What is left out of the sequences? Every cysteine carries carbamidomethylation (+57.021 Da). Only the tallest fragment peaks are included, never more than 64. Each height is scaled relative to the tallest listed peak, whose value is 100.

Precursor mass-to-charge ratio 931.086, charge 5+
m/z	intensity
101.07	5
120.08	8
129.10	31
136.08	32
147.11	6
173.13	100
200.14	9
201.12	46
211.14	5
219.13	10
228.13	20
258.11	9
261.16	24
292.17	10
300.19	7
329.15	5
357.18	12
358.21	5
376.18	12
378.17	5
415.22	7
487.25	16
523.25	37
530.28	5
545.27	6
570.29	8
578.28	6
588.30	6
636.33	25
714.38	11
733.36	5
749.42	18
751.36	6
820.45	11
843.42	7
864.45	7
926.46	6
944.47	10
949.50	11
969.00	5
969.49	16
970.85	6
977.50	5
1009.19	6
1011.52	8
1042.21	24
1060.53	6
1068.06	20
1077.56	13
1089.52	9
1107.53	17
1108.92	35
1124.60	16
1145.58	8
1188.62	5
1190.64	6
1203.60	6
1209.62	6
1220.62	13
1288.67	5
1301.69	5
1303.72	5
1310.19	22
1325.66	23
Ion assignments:
* 147.11 = y1+
* 261.16 = y2+
* 376.18 = y3+
* 523.25 = y4+
* 636.33 = y5+
* 749.42 = y6+
* 820.45 = y7+
* 949.50 = y8+
* 1077.56 = y9+
* 1190.64 = y10+
* 1303.72 = y11+
* 977.50 = y16++
* 1310.19 = y22++
* 970.85 = y24+++
* 1009.19 = y25+++
* 1042.21 = y26+++
* 1108.92 = y28+++
* 129.10 = y1-H2O+
* 1060.53 = y9-NH3+
* 530.28 = y9-H2O++
* 944.47 = b15-NH3++
* 300.19 = int. SIV
* 329.15 = int. QEA
* 378.17 = int. VDY
* 415.22 = int. SIVD
* 101.07 = immonium Q
* 120.08 = immonium F
* 136.08 = immonium Y
Candidates:
  [+43.0058]-QLSHLKQ[+0.9840]YERSIVDYKPNLDLLEQQHQLIQEALIFDNK	possible, 55%
  [+43.0058]-Q[+0.9840]LSHLKQYERSIVDYKPNLDLLEQQHQLIQEALIFDNK	unlikely, 20%
  [+43.0058]-QLSHLKQYERSIVDYKPNLDLLEQQHQLIQEALIFDNK as its M+1 isotope	unlikely, 10%
Precursor neutral mass: 4650.394 Da

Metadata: The sample was sourced from Homo sapiens. Sample conditions: material: saliva; clinical group: healthy; fraction: 7. Acquired with HCD fragmentation.